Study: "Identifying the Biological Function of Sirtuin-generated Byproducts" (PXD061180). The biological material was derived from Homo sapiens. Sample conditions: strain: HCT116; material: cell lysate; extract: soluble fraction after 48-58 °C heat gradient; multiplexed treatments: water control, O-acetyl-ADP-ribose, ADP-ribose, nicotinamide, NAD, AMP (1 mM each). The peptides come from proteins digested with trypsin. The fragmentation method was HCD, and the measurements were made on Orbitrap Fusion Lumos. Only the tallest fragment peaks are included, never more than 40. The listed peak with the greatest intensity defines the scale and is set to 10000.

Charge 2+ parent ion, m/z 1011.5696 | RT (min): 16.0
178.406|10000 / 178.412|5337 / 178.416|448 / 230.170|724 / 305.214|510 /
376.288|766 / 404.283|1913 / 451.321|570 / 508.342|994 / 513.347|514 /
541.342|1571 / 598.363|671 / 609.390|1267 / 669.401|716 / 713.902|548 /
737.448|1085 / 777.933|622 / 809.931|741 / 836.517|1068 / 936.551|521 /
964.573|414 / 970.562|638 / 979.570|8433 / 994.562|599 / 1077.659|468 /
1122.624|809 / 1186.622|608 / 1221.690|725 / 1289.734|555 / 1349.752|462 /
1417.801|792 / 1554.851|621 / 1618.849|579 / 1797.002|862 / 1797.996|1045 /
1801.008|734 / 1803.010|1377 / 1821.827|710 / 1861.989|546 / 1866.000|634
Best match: [TMTpro]-VHGAM[Oxidation]ELQVQTGK[TMTpro] - 99%
PTMs: a TMTpro tag on the N-terminus, oxidation on M5 and a TMTpro tag on K13
Molecular formula: C75[13C]14H150N20[15N]4O26S
Monoisotopic mass: 2021.1225 Da
Share of listed intensity explained: 54%
Bonds covered: 11 of 12
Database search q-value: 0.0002
Protein match: V-type immunoglobulin domain-containing suppressor of T-cell activation (VSIR, Q9H7M9)
Neutral mass: 2021.125 Da
Order taken from the database: M5-E6
Labelled peaks: 451.321: y1; 508.342: y2; 609.390: y3; 737.448: y4; 836.517: y5; 964.573: y6; 1077.659: y7; 1618.849: y12; 809.931: y12++; 404.283: b1; 541.342: b2; 598.363: b3; 669.401: b4; 1186.622: b8; 1289.734: y9-CH4SO; 1417.801: y11-CH4SO; 1554.851: y12-CH4SO; 777.933: y12-CH4SO++; 994.562: b7-CH4SO; 1122.624: b8-CH4SO; 1221.690: b9-CH4SO; 1349.752: b10-CH4SO; 376.288: a1; 513.347: a2; 979.570: precursor-CH4SO++; 305.214: cleaved tag